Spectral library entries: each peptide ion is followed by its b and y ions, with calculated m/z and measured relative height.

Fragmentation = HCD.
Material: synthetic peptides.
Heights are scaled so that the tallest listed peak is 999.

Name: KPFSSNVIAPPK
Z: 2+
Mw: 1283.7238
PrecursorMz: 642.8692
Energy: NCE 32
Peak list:
147.1128/33 [y1] | 226.1550/115 [b2] | 244.1656/214 [y2] | 341.2183/999 [y3] | 373.2234/30 [b3] | 380.7030/14 [b7++] |
412.2554/146 [y4] | 437.2451/21 [b8++] | 460.2554/12 [b4] | 472.7636/13 [b9++] | 521.2900/7 [b10++] | 525.3395/23 [y5] |
547.2875/5 [b5] | 569.8164/28 [b11++] | 578.8217/193 [y11++] | 624.4079/10 [y6] | 661.3304/24 [b6] | 738.4509/18 [y7] |
760.3988/128 [b7] | 825.4828/37 [y8] | 873.4828/95 [b8] | 912.5149/136 [y9] | 944.5200/395 [b9] | 1041.5728/27 [b10] |
1059.5834/157 [y10] | 1156.6361/216 [y11]
$$$$

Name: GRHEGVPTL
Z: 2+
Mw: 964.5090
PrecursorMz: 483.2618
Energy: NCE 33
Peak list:
132.1019/41 [y1] | 214.1299/29 [b2] | 233.1496/124 [y2] | 240.6193/6 [b4++] | 269.1300/61 [b5++] | 318.6642/90 [b6++] |
330.2024/345 [y3] | 351.1888/23 [b3] | 367.1906/104 [b7++] | 417.7145/28 [b8++] | 429.2708/4 [y4] | 480.2314/54 [b4] |
537.2528/210 [b5] | 636.3212/999 [b6] | 834.4217/40 [b8]
$$$$

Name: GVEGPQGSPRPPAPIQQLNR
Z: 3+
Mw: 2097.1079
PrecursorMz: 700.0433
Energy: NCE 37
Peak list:
157.0972/269 [b2] | 175.1190/118 [y1] | 286.1397/35 [b3] | 289.1619/27 [y2] | 343.1612/24 [b4] | 402.2459/28 [y3] |
434.7536/44 [y7++] | 440.2140/6 [b5] | 518.7985/7 [y9++] | 530.3045/51 [y4] | 567.3250/136 [y10++] | 645.3755/29 [y11++] |
658.3631/124 [y5] | 693.9019/430 [y12++] | 712.3260/7 [b8] | 737.4178/197 [y13++] | 765.9286/999 [y14++] | 771.4471/42 [y6] |
809.3788/12 [b9] | 829.9579/369 [y15++] | 868.4999/153 [y7] | 878.4843/417 [y16++] | 906.9950/556 [y17++] | 939.5370/18 [y8] |
962.5054/92 [b19++] | 971.5163/239 [y18++] | 1036.5898/37 [y9] | 1133.6426/250 [y10] | 1230.6226/6 [b13]
$$$$

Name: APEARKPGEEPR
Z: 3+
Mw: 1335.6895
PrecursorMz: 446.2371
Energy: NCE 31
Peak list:
169.0972/73 [b2] | 175.1190/49 [y1] | 272.1717/412 [y2] | 298.1397/28 [b3] | 342.6692/79 [y6++] | 401.2143/43 [y3] |
520.2858/534 [y9++] | 533.2698/85 [b10++] | 584.8071/999 [y10++] | 587.2784/65 [y5] | 633.3335/568 [y11++]
$$$$

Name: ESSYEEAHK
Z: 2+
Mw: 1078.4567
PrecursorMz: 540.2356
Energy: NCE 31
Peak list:
147.1128/147 [y1] | 217.0819/90 [b2] | 284.1717/536 [y2] | 355.2088/255 [y3] | 388.6823/316 [y6++] | 432.1983/385 [y7++] |
467.1829/87 [b8++] | 475.7143/138 [y8++] | 484.2514/516 [y4] | 613.2940/999 [y5] | 776.3574/525 [y6] | 863.3893/684 [y7] |
950.4214/106 [y8]
$$$$

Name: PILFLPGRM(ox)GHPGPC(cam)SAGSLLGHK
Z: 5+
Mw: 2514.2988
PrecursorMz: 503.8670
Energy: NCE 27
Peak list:
147.1128/421 [y1] | 211.1441/864 [b2] | 227.6423/169 [y4++] | 284.1843/173 [y5++] | 324.2282/236 [b3] | 327.7003/92 [y6++] |
341.1932/705 [y3] | 356.2110/212 [y7++] | 427.5520/773 [y13+++] | 454.2773/999 [y4] | 463.9202/140 [b13+++] | 471.2966/131 [b4] |
549.6146/289 [b15+++] | 567.3613/273 [y5] | 578.6253/354 [b16+++] | 593.2910/145 [y17+++] | 618.3395/430 [b11++] | 621.3115/430 [b18+++] |
640.8244/259 [y13++] | 644.6491/948 [y19+++] | 650.3222/598 [b19+++] | 654.3933/180 [y6] | 682.3438/341 [y20+++] | 711.4148/572 [y7] |
731.3666/313 [y21+++]
$$$$

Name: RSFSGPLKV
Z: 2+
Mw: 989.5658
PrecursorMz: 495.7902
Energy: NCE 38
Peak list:
118.0863/64 [y1] | 246.1812/196 [y2] | 478.2408/46 [b4] | 535.2623/999 [b5] | 632.3151/115 [b6] | 745.3992/444 [b7]
$$$$

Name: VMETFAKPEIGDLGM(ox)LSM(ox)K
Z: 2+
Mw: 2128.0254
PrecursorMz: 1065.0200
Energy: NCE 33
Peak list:
147.1128/115 [y1] | 231.1162/536 [b2] | 294.1482/127 [y2] | 360.1588/596 [b3] | 381.1802/318 [y3] | 461.2065/273 [b4] |
608.2748/257 [b5] | 679.3120/340 [b6] | 811.4052/98 [y7] | 1033.5023/999 [b9] | 1318.6348/130 [b12] | 1322.6331/671 [y12]
$$$$

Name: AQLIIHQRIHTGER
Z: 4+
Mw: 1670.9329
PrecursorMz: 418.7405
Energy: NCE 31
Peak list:
175.1190/138 [y1] | 200.1030/280 [b2] | 231.6190/14 [y4++] | 300.1484/28 [y5++] | 304.1616/8 [y2] | 313.1870/27 [b3] |
356.6905/4 [y6++] | 361.1830/72 [y3] | 378.5356/537 [y9+++] | 416.2303/371 [y10+++] | 434.7410/104 [y7++] | 453.9250/204 [y11+++] |
462.2307/135 [y4] | 491.6197/304 [y12+++] | 498.7703/492 [y8++] | 534.3058/5 [y13+++] | 567.2997/999 [y9++] | 599.2896/56 [y5] |
623.8418/934 [y10++] | 680.3839/237 [y11++] | 712.3737/32 [y6] | 736.9258/17 [y12++]
$$$$

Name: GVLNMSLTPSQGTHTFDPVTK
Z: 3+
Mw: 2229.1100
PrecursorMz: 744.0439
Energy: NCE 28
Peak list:
147.1128/76 [y1] | 157.0972/148 [b2] | 248.1605/170 [y2] | 270.1812/166 [b3] | 347.2289/11 [y3] | 384.2242/97 [b4] |
444.2816/572 [y4] | 472.7455/12 [y8++] | 515.2646/114 [b5] | 551.7800/26 [y10++] | 559.3086/51 [y5] | 602.2966/45 [b6] |
615.8093/17 [y11++] | 659.3253/76 [y12++] | 706.3770/62 [y6] | 707.8517/999 [y13++] | 715.3807/34 [b7] | 758.3755/650 [y14++] |
807.4247/53 [y7] | 814.9175/319 [y15++] | 816.4284/32 [b8] | 858.4336/740 [y16++] | 923.9538/499 [y17++] | 944.4836/48 [y8] |
980.9753/207 [y18++] | 1037.5173/48 [y19++] | 1045.5312/18 [y9] | 1102.5527/55 [y10] | 1317.6433/21 [y12] | 1414.6962/163 [y13] |
1515.7438/33 [y14]
$$$$